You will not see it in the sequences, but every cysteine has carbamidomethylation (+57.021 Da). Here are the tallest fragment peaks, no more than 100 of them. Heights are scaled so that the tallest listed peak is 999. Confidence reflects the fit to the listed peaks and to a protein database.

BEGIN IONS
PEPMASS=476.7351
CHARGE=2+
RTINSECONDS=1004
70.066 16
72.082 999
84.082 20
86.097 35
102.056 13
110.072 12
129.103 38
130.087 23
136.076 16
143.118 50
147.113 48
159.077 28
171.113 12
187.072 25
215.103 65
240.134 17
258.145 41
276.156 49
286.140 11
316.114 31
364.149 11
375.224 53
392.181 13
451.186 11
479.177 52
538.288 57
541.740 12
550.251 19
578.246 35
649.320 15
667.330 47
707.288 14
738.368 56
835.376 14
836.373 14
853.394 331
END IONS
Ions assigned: 72.082: Imm-V; 84.082: Imm-K-17; 102.056: Imm-E; 129.103: y1-18; 130.087: y1-17; 136.076: Imm-Y; 147.113: y1; 159.077: internal N(+0.98)A-28; 187.072: internal N(+0.98)A; 215.103: b2; 258.145: a3; 276.156: y2; 286.140: b3; 316.114: internal N(+0.98)AE; 364.149: internal AEY; 375.224: y3; 392.181: internal EYV; 479.177: internal N(+0.98)AEY; 538.288: y4; 550.251: a5; 578.246: b5; 649.320: y5-18; 667.330: y5; 738.368: y6; 836.373: y7-17; 853.394: y7
Peptide: VN(+0.98)AEYVEK
Estimated probability: 99%
Other contenders: nothing close
Chemical formula: C42H65N9O16; Theoretical neutral mass: 951.4549 Da; Error: +0.8 ppm; Matched intensity: 92%; Bond coverage: 7 of 7; Protein match: ATP synthase subunit alpha (atpA, Q7NA92); Location: 304-311; Protein's organism: Photorhabdus laumondii; Measured neutral mass: 951.456 Da; Residues whose order the peaks leave open: none

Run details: Origin (species): Photorhabdus laumondii. The study examines how the Hfq-dependent small RNA ArcZ controls specialized metabolite production in entomopathogenic bacteria by base-pairing with the mRNA of the repressor HexA. Label-free proteomics of bacterial cell pellets was used alongside transcriptomics to describe the regulon. Cleaved with trypsin. The peptides were measured on Q Exactive.